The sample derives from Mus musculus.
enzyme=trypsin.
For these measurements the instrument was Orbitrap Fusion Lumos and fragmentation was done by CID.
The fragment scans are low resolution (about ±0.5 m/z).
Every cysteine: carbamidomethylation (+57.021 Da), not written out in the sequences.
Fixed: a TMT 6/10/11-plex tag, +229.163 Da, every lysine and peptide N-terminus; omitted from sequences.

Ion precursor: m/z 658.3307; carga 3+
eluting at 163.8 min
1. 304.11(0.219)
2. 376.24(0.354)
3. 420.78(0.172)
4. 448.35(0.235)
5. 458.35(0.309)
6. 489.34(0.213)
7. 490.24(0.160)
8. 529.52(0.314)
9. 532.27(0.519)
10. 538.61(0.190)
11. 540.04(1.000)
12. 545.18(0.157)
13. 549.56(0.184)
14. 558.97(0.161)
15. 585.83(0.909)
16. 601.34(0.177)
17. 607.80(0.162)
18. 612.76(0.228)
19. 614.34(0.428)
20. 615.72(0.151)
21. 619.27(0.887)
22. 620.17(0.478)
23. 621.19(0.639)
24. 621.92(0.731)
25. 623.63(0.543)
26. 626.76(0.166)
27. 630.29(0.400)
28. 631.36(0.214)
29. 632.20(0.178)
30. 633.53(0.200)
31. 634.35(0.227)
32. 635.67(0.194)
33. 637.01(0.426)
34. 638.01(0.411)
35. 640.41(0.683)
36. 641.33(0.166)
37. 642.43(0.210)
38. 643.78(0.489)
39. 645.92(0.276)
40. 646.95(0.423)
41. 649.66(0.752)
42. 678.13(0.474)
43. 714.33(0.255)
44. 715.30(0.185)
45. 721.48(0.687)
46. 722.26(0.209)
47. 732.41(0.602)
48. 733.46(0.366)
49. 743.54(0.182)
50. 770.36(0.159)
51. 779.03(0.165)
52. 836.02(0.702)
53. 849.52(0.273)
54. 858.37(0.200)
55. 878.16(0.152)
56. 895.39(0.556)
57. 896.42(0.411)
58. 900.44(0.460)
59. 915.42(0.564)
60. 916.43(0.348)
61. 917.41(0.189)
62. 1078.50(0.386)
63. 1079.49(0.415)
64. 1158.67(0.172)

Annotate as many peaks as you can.
304.11,y2+
448.35,y7++
458.35,b7++
532.27,y4+
540.04,b8++
601.34,y5-H2O+
619.27,y5+
620.17,y5+ 13C
621.19,b9++
678.13,b10++
714.33,y6-H2O+
721.48,b11++
732.41,y6+
733.46,y6+ 13C
779.03,b12++
858.37,b6+
895.39,y7+
896.42,y7+ 13C
915.42,b7+
916.43,b7+ 13C
1078.50,b8+

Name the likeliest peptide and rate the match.
1. QLNDSAGYYLSDLER, very strong, 99%